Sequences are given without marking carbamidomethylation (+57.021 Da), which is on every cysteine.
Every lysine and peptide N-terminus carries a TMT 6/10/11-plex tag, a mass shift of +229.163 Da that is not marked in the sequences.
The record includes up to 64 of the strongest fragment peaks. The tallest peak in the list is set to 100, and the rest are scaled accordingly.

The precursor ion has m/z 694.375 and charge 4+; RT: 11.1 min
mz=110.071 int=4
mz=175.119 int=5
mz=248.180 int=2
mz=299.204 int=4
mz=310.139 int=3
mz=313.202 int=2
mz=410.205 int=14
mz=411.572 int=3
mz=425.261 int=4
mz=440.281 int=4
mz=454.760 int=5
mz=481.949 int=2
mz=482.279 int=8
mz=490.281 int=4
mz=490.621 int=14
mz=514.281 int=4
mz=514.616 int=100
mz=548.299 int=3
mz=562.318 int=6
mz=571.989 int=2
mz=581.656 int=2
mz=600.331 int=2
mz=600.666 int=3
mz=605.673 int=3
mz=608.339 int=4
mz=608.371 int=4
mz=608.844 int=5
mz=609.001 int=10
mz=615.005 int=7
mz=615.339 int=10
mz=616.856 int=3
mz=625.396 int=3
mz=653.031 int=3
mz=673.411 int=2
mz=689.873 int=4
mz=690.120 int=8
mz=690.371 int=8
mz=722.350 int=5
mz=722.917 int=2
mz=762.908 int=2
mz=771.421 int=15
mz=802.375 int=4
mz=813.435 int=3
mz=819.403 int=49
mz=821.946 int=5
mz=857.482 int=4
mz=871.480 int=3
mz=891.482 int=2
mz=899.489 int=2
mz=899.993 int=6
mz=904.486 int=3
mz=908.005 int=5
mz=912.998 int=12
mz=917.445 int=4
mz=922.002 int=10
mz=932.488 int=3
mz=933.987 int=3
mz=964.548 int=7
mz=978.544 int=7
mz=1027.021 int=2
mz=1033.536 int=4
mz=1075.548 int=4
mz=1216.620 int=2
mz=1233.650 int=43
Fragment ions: y1 +R = 175.12, y3 +HI = 425.26, y4 +H = 562.32, y5 +C = 722.35, y6 +P = 819.40, y6^2+ = 410.21, y7 +I = 932.49, y8 +T = 1033.54, y10 +TV = 1233.65, y16^2+ = 933.99, y18^2+ +GE = 1027.02, y19^2+ +P = 1075.55, b4 = 625.40, b4^2+ = 313.20, b7^2+ +PGE = 454.76, b8^2+ +A = 490.28, b10^2+ +PR = 616.86, b10^3+ = 411.57, b13^2+ +PPN[Deamidated] = 771.42, b13^3+ = 514.62, b14^2+ +T = 821.95, b14^3+ = 548.30, b15^2+ +V = 871.48, b16^2+ +T = 922.00, b16^3+ = 615.01, b17^2+ +I = 978.54, y6-NH3 = 802.38, y10-NH3 = 1216.62, b2-NH3 = 440.28, b4-NH3 = 608.37, b7-NH3 = 891.48, b10-NH3^2+ = 608.34, b13-NH3^2+ = 762.91, b14-NH3^2+ = 813.44, b16-H2O^2+ = 913.00, parent-H2O^4+ = 689.87, parent-NH3^4+ = 690.12, PPN[Deamidated] internal = 310.14, imm H = 110.07, b10-NH3^2+ isotope = 608.84, b16^3+ isotope = 615.34, parent-NH3^4+ isotope = 690.37
Candidates:
- RAPAPGEAPRPPN[Deamidated]TVTIPCHHIR | 99%
Modifications: deamidation on N13
Chemical formula: C118[13C]4H197N38[15N]O33S
Source protein: Putative woronin body protein (CTHT_0014000, G0S1L2)
Residues: 369-391

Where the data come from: Taxonomy: Thermochaetoides thermophila. The sample: strain: CGMCC 3.17990; material: mycelium; medium: CCM medium; time: 3 days growth; temperature: 30, 50 and 55 °C mixed in one TMT set; fraction: 14. The peptides result from digestion with trypsin. Recorded with HCD fragmentation (instrument: Q Exactive Plus).